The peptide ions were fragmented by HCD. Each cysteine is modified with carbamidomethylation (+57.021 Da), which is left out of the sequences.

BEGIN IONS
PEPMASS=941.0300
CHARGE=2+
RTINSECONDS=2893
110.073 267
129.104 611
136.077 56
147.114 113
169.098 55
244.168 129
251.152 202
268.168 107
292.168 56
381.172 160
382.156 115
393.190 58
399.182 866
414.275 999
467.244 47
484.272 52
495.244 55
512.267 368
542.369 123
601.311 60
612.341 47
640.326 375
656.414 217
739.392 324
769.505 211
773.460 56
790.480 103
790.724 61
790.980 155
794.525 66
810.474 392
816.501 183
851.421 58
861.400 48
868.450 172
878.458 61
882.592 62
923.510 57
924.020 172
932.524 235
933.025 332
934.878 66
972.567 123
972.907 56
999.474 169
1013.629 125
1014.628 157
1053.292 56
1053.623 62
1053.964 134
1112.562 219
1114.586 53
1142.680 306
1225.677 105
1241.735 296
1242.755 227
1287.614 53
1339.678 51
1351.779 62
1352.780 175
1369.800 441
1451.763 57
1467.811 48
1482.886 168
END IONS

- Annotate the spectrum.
    414.275 y4
  399.182 b3
  129.104 y1-H2O
  1369.800 y12
  810.474 y14^2
  640.326 b5
  512.267 b4
  933.025 parent-NH3^2 M+1
  739.392 b6
  1142.680 y10
  1241.735 y11
  110.073 immonium H
  932.524 parent-NH3^2
  1112.562 b9
  656.414 y6
  769.505 y7
  251.152 int. HL
  1352.780 y12-NH3
  868.450 b7
  999.474 b8
  1482.886 y13
  381.172 b3-H2O
  1014.628 y9 M+1
  1013.629 y9
  542.369 y5
  382.156 b3-NH3
  147.114 y1
  268.168 int. PGL
  882.592 y8
  1351.779 y12-H2O
  851.421 b7-NH3
  495.244 b4-NH3
  484.272 a4
  1339.678 b11
  1467.811 b12

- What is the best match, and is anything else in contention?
  FNHLQVEMILNKPGLK
How sure: very strong, 99%
Alternative assignments: none